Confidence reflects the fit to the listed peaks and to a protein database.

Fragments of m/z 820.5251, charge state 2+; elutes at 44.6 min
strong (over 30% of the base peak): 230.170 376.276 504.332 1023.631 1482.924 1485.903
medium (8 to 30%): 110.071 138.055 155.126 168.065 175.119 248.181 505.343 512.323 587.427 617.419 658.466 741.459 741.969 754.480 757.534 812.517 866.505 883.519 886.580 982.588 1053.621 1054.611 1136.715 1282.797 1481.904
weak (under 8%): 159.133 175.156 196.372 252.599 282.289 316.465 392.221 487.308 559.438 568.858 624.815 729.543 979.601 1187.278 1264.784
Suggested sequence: [+229.1629]-K[+229.1629]AVEHIQK[+229.1629], 99%
Mods: a TMT 6/10/11-plex tag on the N-terminus, a TMT 6/10/11-plex tag on K1 and a TMT 6/10/11-plex tag on K8; Molecular formula: C66[13C]12H133N16[15N]3O18; Calculated monoisotopic mass: 1639.0390 Da; Error: -2.0 ppm; Explained intensity: 58%; Bonds covered: 7 of 7; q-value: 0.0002; From protein: Apolipoprotein A-IV (APOA4, Q32PJ2); Protein positions: 44-51; Species: Bos taurus; Precursor neutral mass: 1639.036 Da; Residues whose order the peaks leave open: none
Fragment matches:
110.071 imm. H
230.170 intact tag
376.276 y1
487.308 y2-NH3
504.332 y2
512.323 b5 2+
559.438 a1
568.858 b6 2+
587.427 b1
617.419 y3
658.466 b2
729.543 a3
754.480 y4
757.534 b3
866.505 y5-NH3
883.519 y5
886.580 b4
982.588 y6
1023.631 b5
1053.621 y7
1136.715 b6
1264.784 b7

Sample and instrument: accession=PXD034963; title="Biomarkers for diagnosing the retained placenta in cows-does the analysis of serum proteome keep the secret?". The sample derives from Bos taurus. The study asked whether the serum proteome of dairy cows reveals biomarkers of retained placenta. Serum collected 12-24 h after calving from 9 cows with retained placenta and 6 with physiologic puerperium was compared by TMT-labelled LC-MS/MS, with each run holding five samples plus a pooled internal standard. Recorded for this sample: material: serum; time: 12-24 h after calving; mixed groups: retained placenta and physiologic puerperium samples plus pooled internal standard. Protease used: trypsin. MS used: Q Exactive.